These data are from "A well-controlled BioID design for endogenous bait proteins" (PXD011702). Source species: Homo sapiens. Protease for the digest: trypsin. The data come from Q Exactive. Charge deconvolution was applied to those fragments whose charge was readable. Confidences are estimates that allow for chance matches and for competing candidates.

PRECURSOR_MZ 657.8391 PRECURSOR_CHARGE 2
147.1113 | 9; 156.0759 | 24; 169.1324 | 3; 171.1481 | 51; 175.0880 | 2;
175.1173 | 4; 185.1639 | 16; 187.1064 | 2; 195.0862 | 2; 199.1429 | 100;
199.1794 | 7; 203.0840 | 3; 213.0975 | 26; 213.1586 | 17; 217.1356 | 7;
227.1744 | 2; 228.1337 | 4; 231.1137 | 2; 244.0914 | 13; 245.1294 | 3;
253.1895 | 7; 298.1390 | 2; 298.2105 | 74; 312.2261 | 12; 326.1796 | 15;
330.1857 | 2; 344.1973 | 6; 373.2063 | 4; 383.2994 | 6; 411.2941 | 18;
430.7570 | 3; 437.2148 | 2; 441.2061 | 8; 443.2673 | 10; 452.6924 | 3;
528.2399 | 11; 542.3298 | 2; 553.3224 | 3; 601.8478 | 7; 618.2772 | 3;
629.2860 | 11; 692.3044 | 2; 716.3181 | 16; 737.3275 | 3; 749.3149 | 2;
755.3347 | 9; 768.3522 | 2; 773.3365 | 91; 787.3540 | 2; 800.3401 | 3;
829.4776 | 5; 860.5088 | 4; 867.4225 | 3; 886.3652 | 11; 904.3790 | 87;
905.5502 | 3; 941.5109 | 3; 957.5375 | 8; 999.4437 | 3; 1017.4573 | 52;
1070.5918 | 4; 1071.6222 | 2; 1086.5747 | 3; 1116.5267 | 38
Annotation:
* 156.08 = y1+
* 213.10 = y2+
* 326.18 = y3+
* 441.21 = y4+
* 528.24 = y5+
* 629.29 = y6+
* 716.32 = y7+
* 773.34 = y8+
* 904.38 = y9+
* 452.69 = y9++
* 1017.46 = y10+
* 1116.53 = y11+
* 199.14 = b2+
* 298.21 = b3+
* 411.29 = b4+
* 542.33 = b5+
* 195.09 = y2-H2O+
* 755.33 = y8-H2O+
* 886.37 = y9-H2O+
* 999.44 = y10-H2O+
* 171.15 = a2+
* 383.30 = a4+
* 185.16 = internal VL-CO
* 213.16 = internal VL
* 217.14 = internal LM-CO
* 245.13 = internal LM
* 312.23 = internal VVL
* 344.20 = internal VLM
* 443.27 = internal VVLM
Possible peptides:
1. VVVLMGSTSDLGH (99%)
Modifications: none
Formula: C56H95N15O19S
Precursor mass error: -1.0 ppm
From protein: Bifunctional phosphoribosylaminoimidazole carboxylase/phosphoribosylaminoimidazole succinocarboxamide synthetase (PAICS, P22234)
Stretches of unproven order: none